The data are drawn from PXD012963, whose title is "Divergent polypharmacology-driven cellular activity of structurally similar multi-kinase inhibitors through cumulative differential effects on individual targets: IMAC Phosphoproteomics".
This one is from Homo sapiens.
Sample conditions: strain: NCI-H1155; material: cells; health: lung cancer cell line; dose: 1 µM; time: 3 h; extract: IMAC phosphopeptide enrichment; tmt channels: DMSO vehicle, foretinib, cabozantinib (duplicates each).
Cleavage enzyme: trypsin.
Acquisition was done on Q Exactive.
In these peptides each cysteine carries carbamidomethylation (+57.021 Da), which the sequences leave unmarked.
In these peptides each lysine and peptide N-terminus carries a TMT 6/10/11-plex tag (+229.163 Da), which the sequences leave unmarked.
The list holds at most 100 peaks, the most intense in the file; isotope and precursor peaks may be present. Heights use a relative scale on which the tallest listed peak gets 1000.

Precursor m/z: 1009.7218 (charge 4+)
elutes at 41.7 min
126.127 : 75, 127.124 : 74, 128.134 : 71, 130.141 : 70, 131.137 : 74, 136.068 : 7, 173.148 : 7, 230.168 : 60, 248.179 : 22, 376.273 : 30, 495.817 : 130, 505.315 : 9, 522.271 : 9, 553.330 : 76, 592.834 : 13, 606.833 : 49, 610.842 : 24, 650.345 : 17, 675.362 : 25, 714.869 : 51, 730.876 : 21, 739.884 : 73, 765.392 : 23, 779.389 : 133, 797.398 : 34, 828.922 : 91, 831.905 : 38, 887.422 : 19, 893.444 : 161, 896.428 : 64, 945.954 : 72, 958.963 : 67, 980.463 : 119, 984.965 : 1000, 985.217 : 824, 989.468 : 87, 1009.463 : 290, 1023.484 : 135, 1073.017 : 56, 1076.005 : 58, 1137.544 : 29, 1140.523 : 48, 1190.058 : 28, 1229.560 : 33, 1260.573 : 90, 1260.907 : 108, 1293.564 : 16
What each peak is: 376.273 [y1 +K] | 505.315 [y2 +E] | 495.817 [y4^2 +KQ] | 553.330 [y5^2 +D] | 610.842 [y6^2 +D] | 675.362 [y7^2 +E] | 739.884 [y8^2 +E] | 797.398 [y9^2 +D] | 522.271 [b2 +YE] | 606.833 [b6^2] | 650.345 [b7^2 +S] | 714.869 [b8^2 +E] | 779.389 [b9^2 +E] | 828.922 [b10^2 +V] | 893.444 [b11^2 +E] | 958.963 [b12^2 +M] | 1023.484 [b13^2 +E] | 1073.017 [b14^2 +V] | 1137.544 [b15^2 +E] | 730.876 [y8-H2O^2] | 831.905 [y10-H3PO4^2] | 896.428 [y11-H3PO4^2] | 945.954 [y12-H3PO4^2] | 1076.005 [y14-H3PO4^2] | 1140.523 [y15-H3PO4^2] | 1190.058 [y16-H3PO4^2] | 1229.560 [b17-H3PO4^2] | 230.168 [cleaved tag] | 126.127 [reporter ion] | 127.124 [reporter ion] | 128.134 [reporter ion] | 130.141 [reporter ion] | 131.137 [reporter ion]
Leading candidate: YEKFGESEEVEMEVES(+79.97)DEEDDKQEK as its M+2 isotope
Probability correct: 0.99
Formula: C158[13C]16H270N33[15N]4O67PS
Calculated monoisotopic mass: 4032.8734 Da
Share of listed intensity explained: 43%
Bond coverage: 19 of 24
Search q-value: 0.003
From protein: Splicing factor 3A subunit 1 (SF3A1, Q15459)
Position in protein: 314-338
Measured neutral mass: 4034.858 Da (M+2 peak)
Stretches of unproven order: Y1-E2, K3-E6, K22-Q23